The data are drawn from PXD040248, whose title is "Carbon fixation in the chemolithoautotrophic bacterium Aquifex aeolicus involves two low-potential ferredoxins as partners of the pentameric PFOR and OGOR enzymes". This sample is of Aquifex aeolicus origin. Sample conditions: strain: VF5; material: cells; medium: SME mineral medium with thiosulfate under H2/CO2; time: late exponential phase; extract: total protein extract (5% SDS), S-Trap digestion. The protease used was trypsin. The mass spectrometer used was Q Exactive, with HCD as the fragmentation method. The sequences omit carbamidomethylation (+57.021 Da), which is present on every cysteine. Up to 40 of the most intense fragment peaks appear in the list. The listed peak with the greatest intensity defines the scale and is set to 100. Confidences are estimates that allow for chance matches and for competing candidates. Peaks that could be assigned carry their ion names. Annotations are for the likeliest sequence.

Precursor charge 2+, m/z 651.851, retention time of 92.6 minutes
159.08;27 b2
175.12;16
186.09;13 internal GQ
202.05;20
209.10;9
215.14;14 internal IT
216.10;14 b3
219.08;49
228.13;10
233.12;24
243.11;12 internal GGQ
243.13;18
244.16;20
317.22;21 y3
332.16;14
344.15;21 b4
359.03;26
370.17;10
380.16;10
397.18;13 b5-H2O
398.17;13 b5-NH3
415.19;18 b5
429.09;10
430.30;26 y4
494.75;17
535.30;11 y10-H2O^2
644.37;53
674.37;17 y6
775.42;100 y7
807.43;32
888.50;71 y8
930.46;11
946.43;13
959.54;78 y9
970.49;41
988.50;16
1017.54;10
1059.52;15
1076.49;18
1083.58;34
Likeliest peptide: TGGQAITEDLGIK
Chance of being right: 0.99
Modifications: none; Monoisotopic mass: 1301.6827 Da; Intensity explained: 49%; Backbone bonds with an ion: 8 of 12; From protein: Chaperonin GroEL (groEL, O67943); Residues: 296-308; Organism: Aquifex aeolicus; Specificity: one end was not made by the enzyme